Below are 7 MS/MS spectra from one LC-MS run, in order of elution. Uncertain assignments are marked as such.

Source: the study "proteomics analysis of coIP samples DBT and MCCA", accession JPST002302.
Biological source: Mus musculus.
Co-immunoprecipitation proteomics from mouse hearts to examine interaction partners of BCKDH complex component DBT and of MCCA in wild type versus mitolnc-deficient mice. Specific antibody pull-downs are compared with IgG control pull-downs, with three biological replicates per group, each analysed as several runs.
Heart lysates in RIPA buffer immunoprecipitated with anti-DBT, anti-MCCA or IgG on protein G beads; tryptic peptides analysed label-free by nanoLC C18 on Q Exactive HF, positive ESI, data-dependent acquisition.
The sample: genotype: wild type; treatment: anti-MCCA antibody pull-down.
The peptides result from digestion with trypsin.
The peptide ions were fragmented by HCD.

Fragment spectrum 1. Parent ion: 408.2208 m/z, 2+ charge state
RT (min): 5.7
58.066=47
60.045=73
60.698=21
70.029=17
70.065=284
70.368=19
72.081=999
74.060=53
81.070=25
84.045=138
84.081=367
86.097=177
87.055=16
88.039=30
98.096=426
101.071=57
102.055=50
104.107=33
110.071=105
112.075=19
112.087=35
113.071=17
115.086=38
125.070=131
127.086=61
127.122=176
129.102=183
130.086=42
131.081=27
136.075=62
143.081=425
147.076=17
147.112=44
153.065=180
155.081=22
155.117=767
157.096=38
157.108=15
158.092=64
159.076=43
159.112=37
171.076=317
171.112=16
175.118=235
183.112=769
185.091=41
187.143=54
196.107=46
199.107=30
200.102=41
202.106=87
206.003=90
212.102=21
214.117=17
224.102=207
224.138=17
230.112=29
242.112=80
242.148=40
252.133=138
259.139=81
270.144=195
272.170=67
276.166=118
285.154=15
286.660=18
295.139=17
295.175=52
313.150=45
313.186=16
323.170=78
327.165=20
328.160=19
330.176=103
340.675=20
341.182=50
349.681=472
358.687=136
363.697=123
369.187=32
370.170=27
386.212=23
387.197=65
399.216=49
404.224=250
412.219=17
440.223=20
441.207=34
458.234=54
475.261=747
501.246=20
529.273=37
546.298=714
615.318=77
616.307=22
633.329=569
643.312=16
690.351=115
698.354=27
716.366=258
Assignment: [Delta:H(2)C(2)]-VGSAAQTR (confidence 30%)
Peak identities: 175.118 y1, 276.166 y2, 404.224 y3, 475.261 y4, 546.298 y5, 633.329 y6, 690.351 y7, 183.112 b2, 270.144 b3, 341.182 b4, 412.219 b5, 157.108 y1-H2O, 158.092 y1-NH3, 259.139 y2-NH3, 386.212 y3-H2O, 387.197 y3-NH3, 458.234 y4-NH3, 529.273 y5-NH3, 615.318 y6-H2O, 616.307 y6-NH3, 252.133 b3-H2O, 323.170 b4-H2O, 98.096 a1, 155.117 a2, 242.148 a3, 313.186 a4, 399.216 parent-H2O 2+, 115.086 int(AA-CO), 131.081 int(SA-CO), 143.081 int(AA), 159.076 int(SA), 200.102 int(AQ), 212.102 int(QT-H2O), 230.112 int(QT), 60.045 immonium S, 72.081 immonium V, 74.060 immonium T, 84.045 immonium Q-NH3, 101.071 immonium Q, 112.087 immonium R-NH3

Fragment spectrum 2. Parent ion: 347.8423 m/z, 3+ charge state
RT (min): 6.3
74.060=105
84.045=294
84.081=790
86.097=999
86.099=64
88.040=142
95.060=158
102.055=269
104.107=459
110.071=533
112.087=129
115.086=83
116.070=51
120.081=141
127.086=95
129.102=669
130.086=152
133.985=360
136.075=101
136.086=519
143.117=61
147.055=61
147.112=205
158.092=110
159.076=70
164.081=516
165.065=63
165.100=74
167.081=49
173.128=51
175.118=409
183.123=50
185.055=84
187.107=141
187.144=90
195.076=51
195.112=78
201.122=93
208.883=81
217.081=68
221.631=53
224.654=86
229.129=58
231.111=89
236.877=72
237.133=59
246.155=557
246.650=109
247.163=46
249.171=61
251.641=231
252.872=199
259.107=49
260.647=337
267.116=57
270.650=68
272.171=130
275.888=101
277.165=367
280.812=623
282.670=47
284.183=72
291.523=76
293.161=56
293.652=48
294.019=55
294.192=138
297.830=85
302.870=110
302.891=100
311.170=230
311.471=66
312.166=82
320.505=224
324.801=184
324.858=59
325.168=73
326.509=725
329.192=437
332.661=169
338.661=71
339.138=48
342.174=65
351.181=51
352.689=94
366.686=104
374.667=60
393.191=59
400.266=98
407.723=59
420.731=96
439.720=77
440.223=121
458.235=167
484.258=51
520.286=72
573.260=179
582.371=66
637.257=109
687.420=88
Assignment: [Delta:H(2)C(2)]-HLKDEM[Oxidation]AR (confidence 85%)
Share of listed intensity explained: 50%
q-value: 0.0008
From protein: Desmin (Des, P31001)
Position in protein: 375-382
Peak identities: 175.118 y1, 246.155 y2, 393.191 y3, 637.257 y5, 439.720 y7 2+, 164.081 b1, 277.165 b2, 520.286 b4, 260.647 b4 2+, 325.168 b5 2+, 158.092 y1-NH3, 229.129 y2-NH3, 329.192 y3-CH4SO, 458.235 y4-CH4SO, 573.260 y5-CH4SO, 374.667 y6-NH3 2+, 407.723 y7-CH4SO 2+, 251.641 b4-H2O 2+, 136.086 a1, 249.171 a2, 326.509 parent-CH4SO 3+, 84.045 immonium E-H2O, 84.081 immonium K-NH3, 86.097 immonium L/I, 88.040 immonium D, 102.055 immonium E, 110.071 immonium H, 112.087 immonium R-NH3

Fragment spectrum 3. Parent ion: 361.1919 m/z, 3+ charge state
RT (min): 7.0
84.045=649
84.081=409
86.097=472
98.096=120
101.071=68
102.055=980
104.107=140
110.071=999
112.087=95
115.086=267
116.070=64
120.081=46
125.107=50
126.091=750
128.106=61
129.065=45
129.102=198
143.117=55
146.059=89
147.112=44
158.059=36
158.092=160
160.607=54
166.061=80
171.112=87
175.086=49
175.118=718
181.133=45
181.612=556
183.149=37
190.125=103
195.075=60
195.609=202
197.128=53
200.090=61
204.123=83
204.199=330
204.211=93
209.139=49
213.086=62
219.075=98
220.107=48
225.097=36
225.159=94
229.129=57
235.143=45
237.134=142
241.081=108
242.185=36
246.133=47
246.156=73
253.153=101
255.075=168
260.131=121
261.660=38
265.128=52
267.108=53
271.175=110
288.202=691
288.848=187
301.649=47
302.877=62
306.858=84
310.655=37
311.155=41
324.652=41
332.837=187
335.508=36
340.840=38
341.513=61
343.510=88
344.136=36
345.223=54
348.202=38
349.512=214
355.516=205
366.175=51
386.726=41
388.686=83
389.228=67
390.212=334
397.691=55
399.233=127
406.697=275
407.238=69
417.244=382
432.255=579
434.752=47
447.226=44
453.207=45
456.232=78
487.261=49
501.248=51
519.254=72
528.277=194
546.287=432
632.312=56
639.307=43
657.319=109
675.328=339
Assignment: [Acetyl]-KVHEEEIR (confidence 85%)
Molecular formula: C46H76N14O16
Share of listed intensity explained: 57%
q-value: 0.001
From protein: Desmin (Des, P31001)
Position in protein: 240-247
Peak identities: 175.118 y1, 288.202 y2, 417.244 y3, 546.287 y4, 675.328 y5, 406.697 y6 2+, 456.232 y7 2+, 171.112 b1, 407.238 b3, 204.123 b3 2+, 158.092 y1-NH3, 271.175 y2-NH3, 399.233 y3-H2O, 528.277 y4-H2O, 657.319 y5-H2O, 447.226 y7-H2O 2+, 253.153 b2-NH3, 389.228 b3-H2O, 390.212 b3-NH3, 195.609 b3-NH3 2+, 519.254 b4-NH3, 260.131 b4-NH3 2+, 324.652 b5-NH3 2+, 143.117 a1, 242.185 a2, 355.516 parent-NH3 3+, 209.139 int(VH-CO), 237.134 int(VH), 267.108 int(HE), 366.175 int(VHE), 84.045 immonium E-H2O, 84.081 immonium K-NH3, 86.097 immonium L/I, 102.055 immonium E, 110.071 immonium H, 112.087 immonium R-NH3

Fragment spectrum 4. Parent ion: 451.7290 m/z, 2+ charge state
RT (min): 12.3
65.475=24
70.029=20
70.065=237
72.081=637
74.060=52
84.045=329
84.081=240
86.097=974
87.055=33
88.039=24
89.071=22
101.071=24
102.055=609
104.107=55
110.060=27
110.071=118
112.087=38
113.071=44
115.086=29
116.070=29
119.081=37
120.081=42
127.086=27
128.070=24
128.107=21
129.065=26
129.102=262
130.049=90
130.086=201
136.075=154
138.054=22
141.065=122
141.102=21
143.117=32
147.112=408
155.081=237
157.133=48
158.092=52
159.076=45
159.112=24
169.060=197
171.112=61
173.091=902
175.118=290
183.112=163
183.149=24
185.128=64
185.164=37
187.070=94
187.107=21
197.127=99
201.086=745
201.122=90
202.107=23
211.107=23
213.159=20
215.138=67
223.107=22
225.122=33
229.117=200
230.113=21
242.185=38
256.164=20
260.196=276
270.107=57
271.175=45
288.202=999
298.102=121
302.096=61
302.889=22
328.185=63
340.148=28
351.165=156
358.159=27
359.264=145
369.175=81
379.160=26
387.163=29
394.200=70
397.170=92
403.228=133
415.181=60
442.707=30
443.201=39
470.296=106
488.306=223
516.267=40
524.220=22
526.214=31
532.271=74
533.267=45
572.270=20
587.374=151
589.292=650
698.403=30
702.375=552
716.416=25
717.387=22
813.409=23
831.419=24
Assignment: AQ[Deamidated]LGEDIR (confidence 90%)
Molecular formula: C37H63N11O15
Share of listed intensity explained: 55%
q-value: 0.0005
From protein: TFG protein (Tfg, Q9Z1A1)
Position in protein: 15-22
Peak identities: 175.118 y1, 288.202 y2, 403.228 y3, 532.271 y4, 589.292 y5, 702.375 y6, 831.419 y7, 201.086 b2, 158.092 y1-NH3, 271.175 y2-NH3, 572.270 y5-NH3, 813.409 y7-H2O, 173.091 a2, 143.117 int(LG-CO), 159.076 int(GE-CO), 169.060 int(GE-H2O), 171.112 int(LG), 187.070 int(GE), 201.122 int(DI-CO), 229.117 int(DI), 302.096 int(GED), 340.148 int(EDI-H2O), 358.159 int(EDI), 415.181 int(LGED), 84.045 immonium E-H2O, 86.097 immonium L/I, 88.039 immonium D, 102.055 immonium E, 112.087 immonium R-NH3

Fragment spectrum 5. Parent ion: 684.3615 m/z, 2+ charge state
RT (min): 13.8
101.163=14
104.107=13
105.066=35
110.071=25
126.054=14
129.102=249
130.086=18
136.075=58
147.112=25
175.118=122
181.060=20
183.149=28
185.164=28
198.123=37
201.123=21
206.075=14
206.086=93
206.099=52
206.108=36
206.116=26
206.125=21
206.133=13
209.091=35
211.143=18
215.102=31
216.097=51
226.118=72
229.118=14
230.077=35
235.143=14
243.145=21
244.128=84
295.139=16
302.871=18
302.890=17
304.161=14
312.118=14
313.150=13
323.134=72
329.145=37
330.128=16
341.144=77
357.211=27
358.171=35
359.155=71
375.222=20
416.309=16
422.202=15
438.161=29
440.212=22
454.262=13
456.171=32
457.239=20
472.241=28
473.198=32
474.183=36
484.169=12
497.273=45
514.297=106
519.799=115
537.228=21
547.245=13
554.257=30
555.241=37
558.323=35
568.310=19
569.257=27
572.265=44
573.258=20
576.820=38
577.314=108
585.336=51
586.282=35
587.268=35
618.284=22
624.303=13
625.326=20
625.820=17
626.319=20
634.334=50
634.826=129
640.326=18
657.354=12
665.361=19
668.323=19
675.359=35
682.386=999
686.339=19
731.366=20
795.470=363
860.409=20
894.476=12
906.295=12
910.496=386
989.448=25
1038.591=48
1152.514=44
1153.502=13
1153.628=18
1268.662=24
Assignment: VN[Deamidated]N[Deamidated]KDLPAPIER (confidence 95%)
Molecular formula: C59H98N16O21
Share of listed intensity explained: 60%
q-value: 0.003
Peak identities: 175.118 y1, 304.161 y2, 514.297 y4, 585.336 y5, 682.386 y6, 795.470 y7, 910.496 y8, 1038.591 y9, 519.799 y9 2+, 1153.628 y10, 577.314 y10 2+, 634.826 y11 2+, 215.102 b2, 330.128 b3, 686.339 b6, 497.273 y4-NH3, 568.310 y5-NH3, 665.361 y6-NH3, 625.820 y11-H2O 2+, 626.319 y11-NH3 2+, 312.118 b3-H2O, 440.212 b4-H2O, 555.241 b5-H2O, 668.323 b6-H2O, 675.359 parent-H2O 2+, 183.149 int(LP-CO), 201.123 int(DL-CO), 211.143 int(LP), 229.118 int(DL), 244.128 int(N[Deamidated]K), 357.211 int(KDL), 359.155 int(N[Deamidated]N[Deamidated]K), 454.262 int(KDLP), 472.241 int(N[Deamidated]KDL), 474.183 int(N[Deamidated]N[Deamidated]KD)

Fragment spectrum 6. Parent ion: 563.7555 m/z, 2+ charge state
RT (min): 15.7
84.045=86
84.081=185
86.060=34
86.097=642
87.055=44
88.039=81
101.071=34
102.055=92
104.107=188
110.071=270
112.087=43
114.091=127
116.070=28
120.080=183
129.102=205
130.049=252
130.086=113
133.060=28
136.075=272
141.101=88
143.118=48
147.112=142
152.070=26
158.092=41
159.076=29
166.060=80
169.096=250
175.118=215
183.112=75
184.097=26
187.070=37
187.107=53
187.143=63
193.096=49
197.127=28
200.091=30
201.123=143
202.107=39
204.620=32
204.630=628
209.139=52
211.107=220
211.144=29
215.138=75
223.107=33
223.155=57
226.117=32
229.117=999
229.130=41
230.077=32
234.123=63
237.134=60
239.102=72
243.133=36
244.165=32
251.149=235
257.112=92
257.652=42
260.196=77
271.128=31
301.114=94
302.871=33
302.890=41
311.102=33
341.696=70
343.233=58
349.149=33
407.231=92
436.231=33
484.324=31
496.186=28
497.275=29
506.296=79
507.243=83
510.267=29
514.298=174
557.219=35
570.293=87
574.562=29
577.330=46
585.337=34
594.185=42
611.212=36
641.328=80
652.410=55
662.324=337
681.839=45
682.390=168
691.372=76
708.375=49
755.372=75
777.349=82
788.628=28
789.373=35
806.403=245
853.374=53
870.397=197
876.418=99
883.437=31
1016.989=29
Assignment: [Acetyl]-DVDNAYM[Oxidation]IK (confidence 65%)
Peak identities: 147.112 y1, 260.196 y2, 407.231 y3, 570.293 y4, 641.328 y5, 755.372 y6, 870.397 y7, 257.112 b2, 557.219 b5, 129.102 y1-H2O, 130.086 y1-NH3, 343.233 y3-CH4SO, 506.296 y4-CH4SO, 577.330 y5-CH4SO, 691.372 y6-CH4SO, 806.403 y7-CH4SO, 853.374 y7-NH3, 239.102 b2-H2O, 130.049 a1, 229.117 a2, 301.114 int(DNA), 349.149 int(NAY), 496.186 int(NAYM[Oxidation]), 84.081 immonium K-NH3, 86.097 immonium L/I, 87.055 immonium N, 88.039 immonium D, 136.075 immonium Y

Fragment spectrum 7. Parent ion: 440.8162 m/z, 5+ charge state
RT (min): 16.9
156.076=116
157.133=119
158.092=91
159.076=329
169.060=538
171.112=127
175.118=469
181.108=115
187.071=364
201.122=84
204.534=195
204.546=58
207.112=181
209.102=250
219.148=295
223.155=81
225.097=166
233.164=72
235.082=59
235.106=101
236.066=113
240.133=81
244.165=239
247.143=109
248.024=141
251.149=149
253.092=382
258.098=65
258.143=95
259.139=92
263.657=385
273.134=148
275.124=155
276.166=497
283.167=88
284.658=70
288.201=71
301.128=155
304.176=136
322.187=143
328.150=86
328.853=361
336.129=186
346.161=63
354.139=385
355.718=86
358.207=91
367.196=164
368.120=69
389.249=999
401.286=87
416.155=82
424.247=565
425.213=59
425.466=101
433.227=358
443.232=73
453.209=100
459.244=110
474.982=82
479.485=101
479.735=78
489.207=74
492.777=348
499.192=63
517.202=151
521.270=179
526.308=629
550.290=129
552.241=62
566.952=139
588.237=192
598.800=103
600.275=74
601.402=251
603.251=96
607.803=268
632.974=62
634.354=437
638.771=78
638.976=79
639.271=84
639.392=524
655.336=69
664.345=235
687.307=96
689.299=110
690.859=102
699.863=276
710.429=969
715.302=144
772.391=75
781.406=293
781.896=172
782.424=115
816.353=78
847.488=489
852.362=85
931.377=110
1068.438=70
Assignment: [Acetyl]-SGVTDHYALDDHHALHLTR (confidence 90%)
Molecular formula: C95H142N30O31
Share of listed intensity explained: 69%
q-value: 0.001
From protein: Methylcrotonoyl-CoA carboxylase beta chain, mitochondrial (Mccc2, Q3ULD5)
Position in protein: 270-288
Peak identities: 175.118 y1, 276.166 y2, 389.249 y3, 526.308 y4, 263.657 y4 2+, 639.392 y5, 710.429 y6, 355.718 y6 2+, 847.488 y7, 424.247 y7 2+, 283.167 y7 3+, 492.777 y8 2+, 328.853 y8 3+, 550.290 y9 2+, 367.196 y9 3+, 607.803 y10 2+, 664.345 y11 2+, 443.232 y11 3+, 699.863 y12 2+, 521.270 y13 3+, 566.952 y14 3+, 638.976 y16 3+, 187.071 b2, 639.271 b6, 158.092 y1-NH3, 259.139 y2-NH3, 598.800 y10-H2O 2+, 655.336 y11-H2O 2+, 690.859 y12-H2O 2+, 772.391 y13-H2O 2+, 169.060 b2-H2O, 159.076 a2, 258.143 a3, 181.108 int(HA-CO), 201.122 int(VT), 207.112 int(YA-CO), 209.102 int(HA), 223.155 int(LH-CO), 225.097 int(DH-CO), 235.106 int(YA), 251.149 int(LH), 253.092 int(DH), 273.134 int(HY-CO), 275.124 int(HH), 301.128 int(HY), 322.187 int(HAL), 336.129 int(TDH-H2O), 346.161 int(HHA), 354.139 int(TDH), 368.120 int(DDH), 416.155 int(DHY), 453.209 int(VTDH), 459.244 int(HHAL), 517.202 int(TDHY)